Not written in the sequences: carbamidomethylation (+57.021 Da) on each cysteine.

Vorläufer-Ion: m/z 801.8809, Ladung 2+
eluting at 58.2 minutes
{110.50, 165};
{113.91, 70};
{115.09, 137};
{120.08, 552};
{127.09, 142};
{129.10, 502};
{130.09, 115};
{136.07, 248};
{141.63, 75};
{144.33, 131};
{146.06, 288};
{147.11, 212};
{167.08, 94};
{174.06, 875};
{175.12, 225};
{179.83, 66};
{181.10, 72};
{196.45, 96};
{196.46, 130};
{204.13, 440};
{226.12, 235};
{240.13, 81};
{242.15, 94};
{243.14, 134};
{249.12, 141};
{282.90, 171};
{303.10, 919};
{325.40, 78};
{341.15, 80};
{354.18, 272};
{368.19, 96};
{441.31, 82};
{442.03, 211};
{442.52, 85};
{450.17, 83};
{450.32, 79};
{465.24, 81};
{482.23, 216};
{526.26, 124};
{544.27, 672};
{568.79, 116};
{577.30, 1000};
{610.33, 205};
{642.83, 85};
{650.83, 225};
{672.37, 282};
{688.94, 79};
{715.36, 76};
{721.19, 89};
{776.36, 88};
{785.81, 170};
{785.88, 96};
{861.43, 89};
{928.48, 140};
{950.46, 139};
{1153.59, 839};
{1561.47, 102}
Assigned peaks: y1 +K at 147.11; y2 +G at 204.13; y6 at 544.27; y7 +K at 672.37; y9 +QQ at 928.48; y11 +PQ at 1153.59; y11(2+) at 577.30; y12(2+) +F at 650.83; y13(2+) +E at 715.36; b1 +[Acetyl]-M at 174.06; b2 +E at 303.10; b3 +F at 450.17; y1-H2O at 129.10; y1-NH3 at 130.09; y6-H2O at 526.26; y11-NH3(2+) at 568.79; a1 at 146.06; internal-PQ at 226.12; internal-PAGD at 341.15; internal-PQQ at 354.18; internal-PQQQ at 482.23; internal-PQQQK at 610.33; F immonium at 120.08
Peptide: [Acetyl]-MEFPQQQKPAGDGK
Certainty: very strong, 99%
Modifications: acetylation on the N-terminus | Calculated mass: 1601.7508 Da | Mass error: -2.2 ppm | Share of listed intensity explained: 68% | Backbone bonds with an ion: 8 of 13 | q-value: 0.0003 | Protein: PDS5 cohesin associated factor A (PDS5A, A0A671TFZ7) | Species: Sparus aurata | Order not fixed by the main ion series: P4-Q5, P9-D12

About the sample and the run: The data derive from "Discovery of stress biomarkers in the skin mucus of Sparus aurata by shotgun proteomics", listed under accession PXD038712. Species sampled: Sparus aurata. The sample: material: skin mucus; treatment: repeated net-handling. Digest: trypsin. The experiment used Q Exactive as its mass spectrometer.